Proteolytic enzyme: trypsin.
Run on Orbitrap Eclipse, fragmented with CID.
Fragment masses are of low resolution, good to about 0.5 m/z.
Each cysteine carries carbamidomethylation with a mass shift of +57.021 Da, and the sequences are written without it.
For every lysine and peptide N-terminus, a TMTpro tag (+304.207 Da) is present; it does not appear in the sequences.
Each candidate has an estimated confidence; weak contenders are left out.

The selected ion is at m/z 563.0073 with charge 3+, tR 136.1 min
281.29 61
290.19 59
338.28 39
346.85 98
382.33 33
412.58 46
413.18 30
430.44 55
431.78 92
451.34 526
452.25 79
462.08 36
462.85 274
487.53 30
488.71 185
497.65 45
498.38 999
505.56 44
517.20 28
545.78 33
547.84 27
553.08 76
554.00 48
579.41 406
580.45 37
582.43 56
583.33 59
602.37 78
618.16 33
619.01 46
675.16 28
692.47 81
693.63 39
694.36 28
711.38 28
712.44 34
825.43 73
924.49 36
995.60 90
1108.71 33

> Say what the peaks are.
- 498.38: b6++
- 451.34: y1
- 579.41: y2
- 462.85: b5++
- 346.85: y3++
- 431.78: y5++
- 995.60: b6
- 692.47: y3
- 452.25: y1 isotope
- 825.43: b4
- 290.19: y2++
- 693.63: y3 isotope
- 580.45: y2 isotope
- 924.49: b5
- 1108.71: b7
- 382.33: y4++
- 694.36: b3

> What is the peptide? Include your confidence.
  EIFMVALQK, near certain